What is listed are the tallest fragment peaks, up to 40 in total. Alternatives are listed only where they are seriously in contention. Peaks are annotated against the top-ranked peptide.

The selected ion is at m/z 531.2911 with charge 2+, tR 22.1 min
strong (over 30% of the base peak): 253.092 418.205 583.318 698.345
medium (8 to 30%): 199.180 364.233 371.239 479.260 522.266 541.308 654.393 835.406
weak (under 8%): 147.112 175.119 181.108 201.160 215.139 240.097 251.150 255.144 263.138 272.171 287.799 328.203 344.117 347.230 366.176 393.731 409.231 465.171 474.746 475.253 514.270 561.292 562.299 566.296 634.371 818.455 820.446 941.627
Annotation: y1 175.119; a2 199.180; int LH 251.150; int HD 253.092; y2-NH3 255.144; y2 272.171; b3 364.233; int LHD 366.176; y3 371.239; y7^2+ 418.205; int HDPD 465.171; y8^2+ 474.746; b4 479.260; y5-NH3 566.296; y5 583.318; y6 698.345; y7 835.406
Candidates, best first:
1. LLHDPDVPR - 99%
Modified residues: none
Elemental formula: C47H76N14O14
Calculated mass: 1060.5665 Da
Mass error: +1.0 ppm
Explained intensity: 76%
Bond coverage: 7 of 8
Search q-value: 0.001
Neutral mass: 1060.568 Da

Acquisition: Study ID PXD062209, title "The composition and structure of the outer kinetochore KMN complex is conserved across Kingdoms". Derived from Arabidopsis thaliana. Recorded for this sample: material: cell suspension culture; extract: GSrhino affinity purification, on-bead digest. The proteins were cleaved with trypsin. Acquired on Q Exactive.